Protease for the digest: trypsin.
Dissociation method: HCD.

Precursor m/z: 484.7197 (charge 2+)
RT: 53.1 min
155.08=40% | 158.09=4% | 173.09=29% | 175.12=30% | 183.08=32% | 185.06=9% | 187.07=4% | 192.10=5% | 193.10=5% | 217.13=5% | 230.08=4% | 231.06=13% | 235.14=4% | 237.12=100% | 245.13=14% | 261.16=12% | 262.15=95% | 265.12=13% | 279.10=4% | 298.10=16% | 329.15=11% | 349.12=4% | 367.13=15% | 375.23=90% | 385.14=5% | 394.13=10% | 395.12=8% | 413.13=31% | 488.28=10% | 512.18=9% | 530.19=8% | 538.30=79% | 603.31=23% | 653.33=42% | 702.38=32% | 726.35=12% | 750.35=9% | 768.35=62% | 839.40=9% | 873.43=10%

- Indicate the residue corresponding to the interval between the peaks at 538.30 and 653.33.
  Taking the difference yields 115.03, in agreement with aspartate (D), residue mass 115.03.

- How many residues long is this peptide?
  8 residues.

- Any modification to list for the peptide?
  No reportable modification.

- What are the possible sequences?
  EADDYISR
Confidence: 99%
Not ruled out: none close

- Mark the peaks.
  {"175.12": "y1", "262.15": "y2", "375.23": "y3", "538.30": "y4", "653.33": "y5", "768.35": "y6", "839.40": "y7", "158.09": "y1-17", "245.13": "y2-17", "750.35": "y6-18", "183.08": "b2-18", "298.10": "b3-18", "413.13": "b4-18", "173.09": "a2", "187.07": "internal-AD", "231.06": "internal-DD", "279.10": "internal-DY", "394.13": "internal-DDY"}

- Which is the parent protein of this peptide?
  Pseudouridylate synthase (B9G79_09250, A0A1Z3N8H0, Bdellovibrio bacteriovorus), residues 23 to 30.

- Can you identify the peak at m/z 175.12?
  The signal at m/z 175.12 is annotated y1: the last residue (R), charge 1+.

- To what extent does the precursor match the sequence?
  Theoretical m/z = 484.7196, thus error = +0.2 ppm.